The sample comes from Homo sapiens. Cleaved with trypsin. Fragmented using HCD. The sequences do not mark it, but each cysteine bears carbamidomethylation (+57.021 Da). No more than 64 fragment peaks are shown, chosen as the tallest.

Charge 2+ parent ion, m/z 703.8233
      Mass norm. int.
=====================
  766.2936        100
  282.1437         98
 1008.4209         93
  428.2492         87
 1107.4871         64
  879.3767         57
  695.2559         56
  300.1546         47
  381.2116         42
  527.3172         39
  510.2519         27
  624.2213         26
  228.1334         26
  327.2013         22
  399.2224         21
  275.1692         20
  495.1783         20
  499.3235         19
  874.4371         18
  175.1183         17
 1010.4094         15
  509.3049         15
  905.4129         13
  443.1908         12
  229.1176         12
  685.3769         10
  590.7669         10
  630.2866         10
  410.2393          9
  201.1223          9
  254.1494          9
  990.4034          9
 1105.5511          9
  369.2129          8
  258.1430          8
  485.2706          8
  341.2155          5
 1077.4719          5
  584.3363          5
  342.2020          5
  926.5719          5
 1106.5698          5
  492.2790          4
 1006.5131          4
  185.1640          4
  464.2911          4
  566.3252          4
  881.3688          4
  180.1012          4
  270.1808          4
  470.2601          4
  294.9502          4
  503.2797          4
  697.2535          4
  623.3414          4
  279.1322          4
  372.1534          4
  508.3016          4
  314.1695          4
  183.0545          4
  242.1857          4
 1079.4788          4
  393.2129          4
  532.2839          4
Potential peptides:
* (+42.01)-EKVELAAECCR (confident)
Bond coverage: 8 of 10
Protein's organism: Homo sapiens
Fragment annotation: 175.1183 -> y1, 201.1223 -> internal-VE-CO, 229.1176 -> internal-VE, 282.1437 -> b2-H2O, 300.1546 -> b2, 314.1695 -> internal-ELA, 342.2020 -> internal-VEL, 381.2116 -> b3-H2O, 399.2224 -> b3, 495.1783 -> y3, 510.2519 -> b4-H2O, 623.3414 -> b5-H2O, 624.2213 -> y4, 695.2559 -> y5, 766.2936 -> y6, 879.3767 -> y7, 990.4034 -> y8-H2O, 1008.4209 -> y8, 1107.4871 -> y9